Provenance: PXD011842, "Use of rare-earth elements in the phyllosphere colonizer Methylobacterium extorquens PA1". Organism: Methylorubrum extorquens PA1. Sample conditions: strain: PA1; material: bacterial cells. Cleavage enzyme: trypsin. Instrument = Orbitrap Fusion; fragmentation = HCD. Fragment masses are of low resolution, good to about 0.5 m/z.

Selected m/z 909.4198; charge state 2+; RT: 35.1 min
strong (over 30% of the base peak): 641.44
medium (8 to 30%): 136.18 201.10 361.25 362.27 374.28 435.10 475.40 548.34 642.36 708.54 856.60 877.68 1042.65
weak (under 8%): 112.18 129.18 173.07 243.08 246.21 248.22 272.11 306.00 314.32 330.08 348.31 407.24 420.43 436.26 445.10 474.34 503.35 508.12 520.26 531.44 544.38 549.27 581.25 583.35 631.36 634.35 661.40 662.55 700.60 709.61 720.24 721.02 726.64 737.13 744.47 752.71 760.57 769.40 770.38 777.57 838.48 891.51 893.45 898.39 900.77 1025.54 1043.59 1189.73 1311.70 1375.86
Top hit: AEIEGEM[Oxidation]GESQPGLQAR, 0.99
Mods: oxidation on M7; Formula: C73H120N22O30S; Calculated monoisotopic mass: 1816.8261 Da; Intensity explained: 41%; Cleavages seen: 10 of 16; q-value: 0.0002; From protein: Protein RecA (recA, A0A1S1P431); Organism: Methylorubrum extorquens; Precursor neutral mass: 1816.825 Da
Assignments:
173.07	a2
201.10	b2
246.21	y2
314.32	b3
374.28	y3
544.38	y5
641.44	y6
642.36	y6 isotope
769.40	y7
838.48	y8-18
856.60	y8
1025.54	y10-17
1042.65	y10
1043.59	y10 isotope
1189.73	y11